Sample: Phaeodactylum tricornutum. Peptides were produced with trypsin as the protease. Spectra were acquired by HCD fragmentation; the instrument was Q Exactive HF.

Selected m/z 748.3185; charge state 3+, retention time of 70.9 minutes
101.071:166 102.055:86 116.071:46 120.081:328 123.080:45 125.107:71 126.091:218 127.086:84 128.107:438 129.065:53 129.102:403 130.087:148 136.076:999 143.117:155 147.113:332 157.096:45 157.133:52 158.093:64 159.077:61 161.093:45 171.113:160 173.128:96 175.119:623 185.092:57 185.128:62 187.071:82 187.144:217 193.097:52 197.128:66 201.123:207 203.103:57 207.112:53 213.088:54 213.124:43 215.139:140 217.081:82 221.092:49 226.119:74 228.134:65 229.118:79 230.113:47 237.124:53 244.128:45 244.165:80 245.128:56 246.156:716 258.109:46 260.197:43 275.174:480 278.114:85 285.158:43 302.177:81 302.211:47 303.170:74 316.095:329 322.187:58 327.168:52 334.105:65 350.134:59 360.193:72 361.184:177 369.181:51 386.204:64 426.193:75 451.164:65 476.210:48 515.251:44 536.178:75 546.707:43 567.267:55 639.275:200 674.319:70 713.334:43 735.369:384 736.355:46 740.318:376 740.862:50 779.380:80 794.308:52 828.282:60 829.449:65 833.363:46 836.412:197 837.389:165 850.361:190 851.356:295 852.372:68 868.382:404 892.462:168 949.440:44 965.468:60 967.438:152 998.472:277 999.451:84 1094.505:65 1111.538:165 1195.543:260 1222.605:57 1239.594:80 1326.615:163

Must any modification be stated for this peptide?
Yes, namely oxidation on M3.

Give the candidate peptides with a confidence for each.
EGM[Oxidation]YGEYTTDLVQTYDDAR
Estimated confidence: confident, 99%
Lower-ranked matches: n/a

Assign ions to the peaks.
175.119: y(1), 246.156: y(2), 361.184: y(3), 476.210: y(4), 639.275: y(5), 740.318: y(6), 868.382: y(7), 967.438: y(8), 1195.543: y(10), 187.071: b(2), 334.105: b(3), 158.093: y(1)-17, 850.361: y(7)-18, 851.356: y(7)-17, 949.440: y(8)-18, 316.095: b(3)-18, 536.178: b(5)-18, 828.282: b(7)-18, 102.055: a(1), 159.077: a(2), 350.134: int YGE, 101.071: immonium Q, 136.076: immonium Y

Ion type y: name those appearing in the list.
y1, y2, y3, y4, y5, y6, y7, y8 and y10.